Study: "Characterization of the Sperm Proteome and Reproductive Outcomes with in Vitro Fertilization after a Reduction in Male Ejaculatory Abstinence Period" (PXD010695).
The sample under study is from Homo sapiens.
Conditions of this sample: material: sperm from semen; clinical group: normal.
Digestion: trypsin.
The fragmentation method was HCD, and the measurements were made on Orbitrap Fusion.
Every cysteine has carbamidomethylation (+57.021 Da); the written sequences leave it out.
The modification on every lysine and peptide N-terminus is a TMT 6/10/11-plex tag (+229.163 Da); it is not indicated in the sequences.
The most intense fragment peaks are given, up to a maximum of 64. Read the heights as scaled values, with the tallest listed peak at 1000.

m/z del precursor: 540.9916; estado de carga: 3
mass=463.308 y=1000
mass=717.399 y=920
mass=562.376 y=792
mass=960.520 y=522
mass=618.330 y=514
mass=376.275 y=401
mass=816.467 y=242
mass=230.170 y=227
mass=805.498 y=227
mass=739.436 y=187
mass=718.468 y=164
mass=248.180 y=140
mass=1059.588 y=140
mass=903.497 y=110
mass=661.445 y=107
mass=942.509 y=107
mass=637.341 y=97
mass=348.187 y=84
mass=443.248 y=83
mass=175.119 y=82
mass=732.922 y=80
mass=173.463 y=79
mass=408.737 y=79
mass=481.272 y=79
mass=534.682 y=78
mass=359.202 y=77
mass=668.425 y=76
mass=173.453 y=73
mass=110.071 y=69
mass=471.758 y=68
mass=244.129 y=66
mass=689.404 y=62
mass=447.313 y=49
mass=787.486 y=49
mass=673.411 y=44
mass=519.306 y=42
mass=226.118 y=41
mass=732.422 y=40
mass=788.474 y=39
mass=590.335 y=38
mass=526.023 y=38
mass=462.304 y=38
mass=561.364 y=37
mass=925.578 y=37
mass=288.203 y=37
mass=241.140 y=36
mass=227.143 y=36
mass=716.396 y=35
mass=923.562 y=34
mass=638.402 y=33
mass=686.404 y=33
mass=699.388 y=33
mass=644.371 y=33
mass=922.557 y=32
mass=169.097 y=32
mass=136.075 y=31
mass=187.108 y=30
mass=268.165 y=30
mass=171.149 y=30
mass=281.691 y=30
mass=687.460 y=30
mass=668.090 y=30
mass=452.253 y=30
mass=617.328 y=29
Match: TTGEVVSGVVSK - firm
Modifications: only the fixed ones | Monoisotopic mass: 1619.9500 Da | Precursor mass error: +1.8 ppm | Bonds covered: 8 of 11 | Species: Homo sapiens | Order not shown by the fragments: T1-E4
Ion assignments: internal-VS-H2O 169.097, internal-VS 187.108, internal-VSG-H2O 226.118, tag ion 230.170, internal-VSG 244.129, y_3++ 281.691, y_1 376.275, y_2 463.308, y_3 562.376, a_4 590.335, b_4 618.330, y_4 661.445, a_5 689.404, b_5-H2O 699.388, b_5 717.399, y_5 718.468, y_6-H2O 787.486, y_6-NH3 788.474, y_6 805.498, b_6 816.467, b_7 903.497, b_8-H2O 942.509, b_8 960.520, b_9 1059.588